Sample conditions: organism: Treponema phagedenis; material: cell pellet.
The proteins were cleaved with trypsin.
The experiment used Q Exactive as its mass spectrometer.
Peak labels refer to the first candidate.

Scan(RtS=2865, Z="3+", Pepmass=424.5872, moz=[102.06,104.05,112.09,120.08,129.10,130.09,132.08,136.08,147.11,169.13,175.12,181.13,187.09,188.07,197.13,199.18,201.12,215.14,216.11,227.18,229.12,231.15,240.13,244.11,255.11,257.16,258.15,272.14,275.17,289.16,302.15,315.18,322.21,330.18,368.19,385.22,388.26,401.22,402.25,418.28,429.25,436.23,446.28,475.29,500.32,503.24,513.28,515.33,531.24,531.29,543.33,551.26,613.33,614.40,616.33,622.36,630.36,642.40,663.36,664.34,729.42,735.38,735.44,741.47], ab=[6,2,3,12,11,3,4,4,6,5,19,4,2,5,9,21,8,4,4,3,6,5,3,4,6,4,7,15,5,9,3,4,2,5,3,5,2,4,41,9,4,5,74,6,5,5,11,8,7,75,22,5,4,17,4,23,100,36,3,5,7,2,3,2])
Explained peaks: [(175.12, "y1 +R"), (289.16, "y2 +N"), (402.25, "y3 +I"), (531.29, "y4 +E"), (630.36, "y5 +V"), (729.42, "y6 +V"), (446.28, "b4"), (543.33, "b5 +P"), (642.40, "b6 +V"), (741.47, "b7 +V"), (272.14, "y2-NH3"), (385.22, "y3-NH3"), (513.28, "y4-H2O"), (613.33, "y5-NH3"), (429.25, "b4-NH3"), (418.28, "a4"), (515.33, "a5"), (614.40, "a6"), (169.13, "int. PV-CO"), (197.13, "int. PV"), (201.12, "int. VE-CO"), (229.12, "int. VE"), (302.15, "int. GFP"), (401.22, "int. GFPV"), (102.06, "imm E"), (112.09, "imm R-NH3"), (120.08, "imm F")]
Suggested sequence: KLGFPVVEINR
Chance of being right: 99%
Next best: n/a
PTMs: none; Formula: C59H98N16O15; Mass error: +0.0 ppm; Bonds covered: 7 of 10; Measured neutral mass: 1270.740 Da; Residues whose order the peaks leave open: K1-F4